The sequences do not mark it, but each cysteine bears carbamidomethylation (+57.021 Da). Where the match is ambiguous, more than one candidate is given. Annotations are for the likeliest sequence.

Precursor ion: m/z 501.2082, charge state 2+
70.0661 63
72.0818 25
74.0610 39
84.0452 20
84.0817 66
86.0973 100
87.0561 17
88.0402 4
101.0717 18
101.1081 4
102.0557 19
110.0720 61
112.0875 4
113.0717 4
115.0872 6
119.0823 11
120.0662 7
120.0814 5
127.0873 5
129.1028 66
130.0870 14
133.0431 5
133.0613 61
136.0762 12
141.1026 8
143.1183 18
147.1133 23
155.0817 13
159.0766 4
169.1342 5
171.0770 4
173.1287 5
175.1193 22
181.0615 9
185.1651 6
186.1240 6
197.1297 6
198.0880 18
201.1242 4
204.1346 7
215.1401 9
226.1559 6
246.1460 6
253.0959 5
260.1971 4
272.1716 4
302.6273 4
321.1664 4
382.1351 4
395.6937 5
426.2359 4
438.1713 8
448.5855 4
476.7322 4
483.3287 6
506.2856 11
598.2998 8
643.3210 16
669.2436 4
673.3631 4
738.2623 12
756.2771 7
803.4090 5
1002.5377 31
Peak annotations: [(84.0452, "immonium E-H2O"), (86.0973, "immonium L/I"), (87.0561, "immonium N"), (102.0557, "immonium E"), (110.0720, "immonium H"), (133.0431, "immonium C(cam)"), (133.0613, "y1"), (246.1460, "y2"), (438.1713, "b4"), (669.2436, "b6"), (738.2623, "b7-H2O"), (756.2771, "b7")]
Candidates, best first:
- GNHECASIN (confidence 45%)

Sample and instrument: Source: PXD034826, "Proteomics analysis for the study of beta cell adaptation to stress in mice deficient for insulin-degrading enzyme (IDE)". Species of origin: Mus musculus. Conditions of this sample: strain: NOD; material: pancreatic islets. The enzyme used for digestion was trypsin. Acquisition was done on timsTOF. Fragment m/z values are singly charged equivalents where a charge could be assigned, and as recorded otherwise.